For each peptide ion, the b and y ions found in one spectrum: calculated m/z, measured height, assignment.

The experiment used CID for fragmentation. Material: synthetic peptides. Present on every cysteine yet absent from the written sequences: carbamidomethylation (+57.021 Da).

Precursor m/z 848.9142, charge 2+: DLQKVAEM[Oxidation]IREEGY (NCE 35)
> 357.177 [9] "b3"
> 485.272 [9] "b4"
> 584.340 [38] "b5"
> 600.824 [4] "b10++"
> 606.782 [2] "y10++"
> 653.289 [31] "y5"
> 655.377 [13] "b6"
> 665.345 [7] "b11++"
> 670.829 [27] "y11++"
> 729.867 [47] "b12++"
> 734.859 [13] "y12++"
> 758.377 [18] "b13++"
> 766.373 [20] "y6"
> 784.420 [18] "b7"
> 791.401 [40] "y13++"
> 913.408 [33] "y7"
> 931.455 [4] "b8"
> 1042.451 [29] "y8"
> 1044.539 [9] "b9"
> 1113.488 [100] "y9"
> 1200.641 [4] "b10"
> 1212.557 [51] "y10"
> 1340.651 [13] "y11"

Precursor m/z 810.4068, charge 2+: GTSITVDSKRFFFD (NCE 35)
> 281.113 [5] "y2"
> 359.193 [2] "b4"
> 428.182 [5] "y3"
> 460.240 [4] "b5"
> 473.743 [5] "y7++"
> 523.285 [16] "b10++"
> 531.256 [3] "y8++"
> 559.309 [4] "b6"
> 575.250 [6] "y4"
> 580.790 [8] "y9++"
> 596.820 [8] "b11++"
> 631.314 [45] "y10++"
> 670.354 [28] "b12++"
> 674.336 [14] "b7"
> 687.856 [18] "y11++"
> 731.351 [100] "y5"
> 743.888 [77] "b13++"
> 761.368 [15] "b8"
> 781.896 [97] "y13++"
> 859.446 [13] "y6"
> 889.463 [5] "b9"
> 946.478 [68] "y7"
> 1045.564 [32] "b10"
> 1061.505 [77] "y8"
> 1160.573 [47] "y9"
> 1192.632 [10] "b11"
> 1261.621 [56] "y10"
> 1339.700 [5] "b12"
> 1374.705 [3] "y11"
> 1461.737 [1] "y12"

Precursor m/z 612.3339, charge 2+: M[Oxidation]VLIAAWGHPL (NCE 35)
> 229.155 [14] "y2"
> 247.111 [22] "b2"
> 360.195 [75] "b3"
> 366.214 [10] "y3"
> 423.235 [40] "y4"
> 473.279 [38] "b4"
> 489.282 [3] "y9++"
> 498.260 [5] "b9++"
> 538.816 [3] "y10++"
> 544.316 [27] "b5"
> 546.787 [20] "b10++"
> 680.352 [49] "y6"
> 751.389 [100] "y7"
> 801.433 [33] "b7"
> 858.454 [7] "b8"
> 864.473 [81] "y8"
> 977.557 [71] "y9"
> 995.513 [20] "b9"
> 1076.625 [2] "y10"
> 1092.566 [2] "b10"

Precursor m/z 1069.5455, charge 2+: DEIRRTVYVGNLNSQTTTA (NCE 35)
> 514.262 [3] "b4"
> 652.341 [2] "b11++"
> 670.363 [2] "b5"
> 708.883 [3] "b12++"
> 765.905 [5] "b13++"
> 809.421 [4] "b14++"
> 835.416 [2] "y8"
> 870.479 [2] "b7"
> 873.450 [3] "b15++"
> 890.969 [3] "y16++"
> 923.974 [8] "b16++"
> 947.511 [81] "y17++"
> 974.498 [3] "b17++"
> 1006.480 [5] "y10"
> 1012.032 [100] "y18++"
> 1025.022 [6] "b18++"
> 1033.542 [29] "b8"
> 1132.611 [2] "b9"
> 1189.632 [1] "b10"
> 1268.612 [2] "y12"
> 1624.829 [2] "y15"

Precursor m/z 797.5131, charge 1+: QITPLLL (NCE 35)
> 242.150 [2] "b2"
> 245.186 [3] "y2"
> 343.198 [4] "b3"
> 455.323 [100] "y4"
> 553.334 [16] "b5"
> 556.370 [28] "y5"
> 666.419 [85] "b6"